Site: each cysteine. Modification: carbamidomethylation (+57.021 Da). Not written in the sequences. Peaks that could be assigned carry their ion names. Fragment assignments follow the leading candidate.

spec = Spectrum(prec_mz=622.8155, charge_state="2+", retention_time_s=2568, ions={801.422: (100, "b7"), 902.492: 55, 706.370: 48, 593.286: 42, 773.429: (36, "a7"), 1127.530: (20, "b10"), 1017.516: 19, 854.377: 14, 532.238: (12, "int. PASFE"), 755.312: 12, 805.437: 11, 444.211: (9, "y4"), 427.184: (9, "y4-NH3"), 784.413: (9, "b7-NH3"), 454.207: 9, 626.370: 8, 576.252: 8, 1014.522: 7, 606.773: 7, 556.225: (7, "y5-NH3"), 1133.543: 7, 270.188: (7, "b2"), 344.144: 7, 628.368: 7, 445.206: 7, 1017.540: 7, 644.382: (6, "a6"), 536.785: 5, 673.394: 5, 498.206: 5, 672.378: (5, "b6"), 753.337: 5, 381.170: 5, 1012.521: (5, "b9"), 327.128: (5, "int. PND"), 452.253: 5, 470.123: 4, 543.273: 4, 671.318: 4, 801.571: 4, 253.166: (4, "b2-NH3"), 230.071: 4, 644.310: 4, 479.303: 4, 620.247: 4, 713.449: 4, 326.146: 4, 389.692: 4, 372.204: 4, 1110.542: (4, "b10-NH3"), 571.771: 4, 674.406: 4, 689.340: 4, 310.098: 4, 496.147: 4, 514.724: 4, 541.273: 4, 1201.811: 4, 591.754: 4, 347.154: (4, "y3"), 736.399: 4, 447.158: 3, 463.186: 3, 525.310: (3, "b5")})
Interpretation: IRPASFEPNDV
Confidence: 0.99
Modified residues: none | Mass error: -2.6 ppm | Intensity explained: 38% | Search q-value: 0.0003 | Order not shown by the fragments: I1-R2, P3-S5
Further peaks fit a co-eluting peptide: LDDPVISETTR (2+, m/z 623.32): 344.14 is b3 | 593.29 is y5 | 706.37 is y6 | 805.44 is y7 | 902.49 is y8 | 1017.52 is y9

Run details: Proteolysis: trypsin. The spectra were recorded on timsTOF Pro.